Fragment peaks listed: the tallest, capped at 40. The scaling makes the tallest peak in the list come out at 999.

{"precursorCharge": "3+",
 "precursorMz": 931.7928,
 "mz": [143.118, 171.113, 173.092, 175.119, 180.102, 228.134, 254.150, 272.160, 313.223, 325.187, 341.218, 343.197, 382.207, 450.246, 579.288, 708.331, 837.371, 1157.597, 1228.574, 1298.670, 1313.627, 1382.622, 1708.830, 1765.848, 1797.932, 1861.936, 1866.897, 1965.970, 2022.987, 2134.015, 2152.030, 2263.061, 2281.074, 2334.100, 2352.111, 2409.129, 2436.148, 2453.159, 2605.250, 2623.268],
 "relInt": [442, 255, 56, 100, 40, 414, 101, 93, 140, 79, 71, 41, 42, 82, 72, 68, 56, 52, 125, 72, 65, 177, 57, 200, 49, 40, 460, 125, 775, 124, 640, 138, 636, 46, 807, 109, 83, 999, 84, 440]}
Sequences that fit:
1) AVGLTAEEGVTGGLRPFTAEEEEQFR (0.99)
Mods: none | Formula: C121H189N33O43 | Theoretical neutral mass: 2792.3617 Da | Explained intensity: 92% | Cleavages seen: 17 of 25 | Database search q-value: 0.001 | Measured neutral mass: 2792.357 Da
Matched peaks: 2453.159 y22, 2352.111 y21, 2022.987 y18, 2152.030 y19, 2281.074 y20, 1866.897 y16, 143.118 a2, 2623.268 y24, 228.134 b3, 171.113 b2, 1765.848 y15, 1382.622 y11, 313.223 a4, 2263.061 y20-H2O, 1965.970 y17, 2134.015 y19-H2O, 254.150 internal-GLT-H2O, 175.119 y1, 272.160 internal-GLT, 2605.250 y24-H2O, 2436.148 y22-NH3, 450.246 y3, 579.288 y4, 341.218 b4, 708.331 y5, 1708.830 y14, 173.092 internal-TA, 837.371 y6, 2334.100 y21-H2O, 343.197 internal-GLTA

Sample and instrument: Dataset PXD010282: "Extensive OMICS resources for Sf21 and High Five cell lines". Species in the dataset: Spodoptera frugiperda and Trichoplusia ni. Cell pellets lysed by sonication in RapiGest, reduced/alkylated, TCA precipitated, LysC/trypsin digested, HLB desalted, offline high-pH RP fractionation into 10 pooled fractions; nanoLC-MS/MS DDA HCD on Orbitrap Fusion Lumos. Conditions of this sample: strain: Sf21; material: cells; extract: tryptic peptides, high pH reversed-phase prefractionated; method: MaxQuant Andromeda peak list, HCD FTMS. The proteins underwent trypsin digestion. Fragment m/z values are singly charged equivalents where a charge could be assigned, and as recorded otherwise.